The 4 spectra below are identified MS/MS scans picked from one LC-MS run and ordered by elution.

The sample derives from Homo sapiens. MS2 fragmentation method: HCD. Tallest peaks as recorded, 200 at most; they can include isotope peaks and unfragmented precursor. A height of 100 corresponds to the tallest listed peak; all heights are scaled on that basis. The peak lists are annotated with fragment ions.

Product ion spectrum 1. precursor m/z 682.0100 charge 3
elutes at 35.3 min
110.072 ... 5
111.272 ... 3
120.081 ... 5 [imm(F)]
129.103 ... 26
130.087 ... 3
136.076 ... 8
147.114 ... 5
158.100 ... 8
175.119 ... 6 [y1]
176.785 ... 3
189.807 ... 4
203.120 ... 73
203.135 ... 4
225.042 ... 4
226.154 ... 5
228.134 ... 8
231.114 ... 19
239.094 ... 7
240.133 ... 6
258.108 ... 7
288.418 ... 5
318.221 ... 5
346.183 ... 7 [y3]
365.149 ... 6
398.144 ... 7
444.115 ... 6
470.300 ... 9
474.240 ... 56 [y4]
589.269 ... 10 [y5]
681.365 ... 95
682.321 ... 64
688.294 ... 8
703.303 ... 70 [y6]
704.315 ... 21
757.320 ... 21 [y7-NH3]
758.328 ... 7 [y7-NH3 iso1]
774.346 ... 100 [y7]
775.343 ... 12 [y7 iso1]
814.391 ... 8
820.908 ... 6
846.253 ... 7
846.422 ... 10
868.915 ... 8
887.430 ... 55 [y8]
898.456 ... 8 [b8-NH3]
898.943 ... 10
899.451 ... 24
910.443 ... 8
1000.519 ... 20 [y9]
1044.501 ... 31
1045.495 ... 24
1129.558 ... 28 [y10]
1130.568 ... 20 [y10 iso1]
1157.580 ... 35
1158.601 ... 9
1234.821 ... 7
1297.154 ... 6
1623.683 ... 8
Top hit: (+43.01)-GVFQQGRVEILANDQGNR, near certain

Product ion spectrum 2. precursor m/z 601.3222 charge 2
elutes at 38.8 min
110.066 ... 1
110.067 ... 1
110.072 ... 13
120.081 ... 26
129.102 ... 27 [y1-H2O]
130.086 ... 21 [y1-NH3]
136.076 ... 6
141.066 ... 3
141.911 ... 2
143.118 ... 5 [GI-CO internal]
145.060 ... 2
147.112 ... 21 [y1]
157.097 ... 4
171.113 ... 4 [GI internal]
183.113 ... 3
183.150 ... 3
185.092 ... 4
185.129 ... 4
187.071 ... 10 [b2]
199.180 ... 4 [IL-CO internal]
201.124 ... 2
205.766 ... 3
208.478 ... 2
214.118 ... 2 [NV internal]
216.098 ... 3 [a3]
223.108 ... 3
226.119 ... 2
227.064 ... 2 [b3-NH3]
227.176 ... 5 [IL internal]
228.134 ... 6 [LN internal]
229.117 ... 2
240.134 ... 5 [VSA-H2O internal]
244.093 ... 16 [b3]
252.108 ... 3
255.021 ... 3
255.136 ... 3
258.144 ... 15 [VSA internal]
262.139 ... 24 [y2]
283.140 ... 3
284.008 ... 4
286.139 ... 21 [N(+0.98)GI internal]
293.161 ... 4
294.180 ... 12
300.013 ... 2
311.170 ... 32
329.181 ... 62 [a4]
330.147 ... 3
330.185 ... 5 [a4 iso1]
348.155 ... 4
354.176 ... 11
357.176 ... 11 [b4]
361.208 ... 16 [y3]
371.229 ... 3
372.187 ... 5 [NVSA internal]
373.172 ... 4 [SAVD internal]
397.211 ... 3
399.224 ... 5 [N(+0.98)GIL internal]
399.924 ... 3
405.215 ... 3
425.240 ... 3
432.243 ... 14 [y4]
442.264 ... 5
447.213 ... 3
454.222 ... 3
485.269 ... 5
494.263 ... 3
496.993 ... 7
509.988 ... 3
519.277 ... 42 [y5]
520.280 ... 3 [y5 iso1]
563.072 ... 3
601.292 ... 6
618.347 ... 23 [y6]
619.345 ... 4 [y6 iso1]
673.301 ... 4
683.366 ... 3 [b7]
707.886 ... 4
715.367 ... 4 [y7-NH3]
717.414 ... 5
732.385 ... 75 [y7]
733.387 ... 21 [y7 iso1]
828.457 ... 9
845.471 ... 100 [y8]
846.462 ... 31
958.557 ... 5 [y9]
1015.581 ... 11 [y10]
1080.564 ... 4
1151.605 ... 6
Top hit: AN(+0.98)GILNVSAVDK, near certain

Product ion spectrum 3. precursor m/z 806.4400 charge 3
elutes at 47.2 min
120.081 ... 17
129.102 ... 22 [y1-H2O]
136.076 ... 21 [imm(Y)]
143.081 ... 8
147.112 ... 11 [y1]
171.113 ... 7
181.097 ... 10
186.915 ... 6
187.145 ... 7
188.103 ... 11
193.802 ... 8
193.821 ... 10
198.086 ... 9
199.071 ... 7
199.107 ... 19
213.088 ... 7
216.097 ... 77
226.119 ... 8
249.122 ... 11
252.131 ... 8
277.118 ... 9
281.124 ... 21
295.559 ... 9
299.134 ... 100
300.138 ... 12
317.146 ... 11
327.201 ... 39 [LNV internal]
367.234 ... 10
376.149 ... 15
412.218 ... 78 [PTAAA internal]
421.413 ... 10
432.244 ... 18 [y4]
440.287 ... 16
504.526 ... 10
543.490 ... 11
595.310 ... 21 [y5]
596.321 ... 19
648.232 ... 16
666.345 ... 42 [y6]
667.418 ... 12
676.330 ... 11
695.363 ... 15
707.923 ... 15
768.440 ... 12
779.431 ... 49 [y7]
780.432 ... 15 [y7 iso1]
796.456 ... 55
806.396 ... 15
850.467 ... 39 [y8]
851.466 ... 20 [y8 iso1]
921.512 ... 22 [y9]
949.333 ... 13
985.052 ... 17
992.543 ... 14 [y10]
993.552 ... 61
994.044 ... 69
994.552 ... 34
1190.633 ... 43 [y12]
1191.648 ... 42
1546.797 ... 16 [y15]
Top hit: AGLNVM(+15.99)RIINEPTAAAIAYGLDK, very likely

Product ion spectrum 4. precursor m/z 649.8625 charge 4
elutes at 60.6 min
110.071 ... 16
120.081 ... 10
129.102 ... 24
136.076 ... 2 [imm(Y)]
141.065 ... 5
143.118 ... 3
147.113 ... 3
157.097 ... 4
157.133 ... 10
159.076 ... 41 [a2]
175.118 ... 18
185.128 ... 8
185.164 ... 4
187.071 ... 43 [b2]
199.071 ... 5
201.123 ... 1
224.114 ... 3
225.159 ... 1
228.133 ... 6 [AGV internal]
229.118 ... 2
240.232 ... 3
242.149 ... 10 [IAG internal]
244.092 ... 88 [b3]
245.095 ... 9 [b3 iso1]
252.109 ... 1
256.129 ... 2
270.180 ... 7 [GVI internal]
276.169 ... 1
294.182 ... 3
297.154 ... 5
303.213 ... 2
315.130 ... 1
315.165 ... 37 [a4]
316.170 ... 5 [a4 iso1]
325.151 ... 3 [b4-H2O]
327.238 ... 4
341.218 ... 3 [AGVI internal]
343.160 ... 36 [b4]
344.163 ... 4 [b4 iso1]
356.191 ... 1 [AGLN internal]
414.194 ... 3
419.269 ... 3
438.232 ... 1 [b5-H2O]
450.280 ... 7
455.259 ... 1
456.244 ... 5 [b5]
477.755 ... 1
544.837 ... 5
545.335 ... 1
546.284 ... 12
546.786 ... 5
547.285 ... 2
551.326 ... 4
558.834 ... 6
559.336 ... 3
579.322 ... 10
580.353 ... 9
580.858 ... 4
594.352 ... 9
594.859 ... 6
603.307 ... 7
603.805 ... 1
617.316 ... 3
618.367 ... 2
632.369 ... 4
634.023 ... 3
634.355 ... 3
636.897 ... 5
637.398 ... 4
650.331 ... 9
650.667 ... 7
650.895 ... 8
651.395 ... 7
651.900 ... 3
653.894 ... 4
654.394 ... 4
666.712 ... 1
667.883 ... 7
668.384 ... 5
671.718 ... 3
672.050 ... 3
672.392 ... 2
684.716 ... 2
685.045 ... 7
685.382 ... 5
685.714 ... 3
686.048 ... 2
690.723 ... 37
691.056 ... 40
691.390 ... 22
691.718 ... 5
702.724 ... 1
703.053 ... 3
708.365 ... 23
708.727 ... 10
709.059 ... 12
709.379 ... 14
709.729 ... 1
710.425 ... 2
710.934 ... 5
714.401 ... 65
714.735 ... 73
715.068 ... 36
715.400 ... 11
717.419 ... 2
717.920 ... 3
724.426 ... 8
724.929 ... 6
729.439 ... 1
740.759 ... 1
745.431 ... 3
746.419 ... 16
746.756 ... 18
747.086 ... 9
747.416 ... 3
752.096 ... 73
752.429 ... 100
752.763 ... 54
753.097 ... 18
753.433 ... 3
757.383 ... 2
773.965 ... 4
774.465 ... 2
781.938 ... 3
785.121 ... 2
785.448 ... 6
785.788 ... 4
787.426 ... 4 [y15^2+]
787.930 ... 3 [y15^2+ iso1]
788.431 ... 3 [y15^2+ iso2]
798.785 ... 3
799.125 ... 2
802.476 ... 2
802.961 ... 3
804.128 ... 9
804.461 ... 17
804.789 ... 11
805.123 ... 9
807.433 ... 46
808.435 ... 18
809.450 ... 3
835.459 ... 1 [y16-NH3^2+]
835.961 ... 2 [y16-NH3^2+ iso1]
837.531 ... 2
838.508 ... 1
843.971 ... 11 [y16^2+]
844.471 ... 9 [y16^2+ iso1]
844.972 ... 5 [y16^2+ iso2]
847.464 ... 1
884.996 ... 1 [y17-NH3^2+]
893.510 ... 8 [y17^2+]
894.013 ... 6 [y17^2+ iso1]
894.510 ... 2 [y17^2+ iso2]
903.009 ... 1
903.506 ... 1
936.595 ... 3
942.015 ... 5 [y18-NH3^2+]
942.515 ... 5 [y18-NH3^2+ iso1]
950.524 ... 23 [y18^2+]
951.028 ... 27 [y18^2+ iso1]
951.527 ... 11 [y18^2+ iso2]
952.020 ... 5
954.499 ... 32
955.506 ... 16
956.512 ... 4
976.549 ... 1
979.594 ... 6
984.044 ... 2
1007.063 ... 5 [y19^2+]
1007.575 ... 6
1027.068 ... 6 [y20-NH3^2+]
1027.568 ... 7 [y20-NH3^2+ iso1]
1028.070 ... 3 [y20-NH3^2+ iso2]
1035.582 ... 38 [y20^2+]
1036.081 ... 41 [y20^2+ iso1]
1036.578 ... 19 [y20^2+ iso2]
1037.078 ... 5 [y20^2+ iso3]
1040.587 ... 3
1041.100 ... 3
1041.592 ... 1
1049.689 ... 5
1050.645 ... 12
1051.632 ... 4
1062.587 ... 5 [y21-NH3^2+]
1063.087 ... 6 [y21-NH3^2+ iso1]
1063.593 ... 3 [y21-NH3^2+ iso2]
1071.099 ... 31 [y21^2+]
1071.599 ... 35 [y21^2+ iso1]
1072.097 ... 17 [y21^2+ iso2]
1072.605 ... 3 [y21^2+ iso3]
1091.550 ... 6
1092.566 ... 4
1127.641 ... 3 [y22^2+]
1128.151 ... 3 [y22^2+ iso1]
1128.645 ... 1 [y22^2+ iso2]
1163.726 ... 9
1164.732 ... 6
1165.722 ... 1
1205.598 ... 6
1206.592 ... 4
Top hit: DAGVIAGLNVLRIIN(+0.98)EPTAAAIAYGL, very likely; or DAGVIAGLN(+0.98)VLRIINEPTAAAIAYGL, long shot
The fragments leave the site open.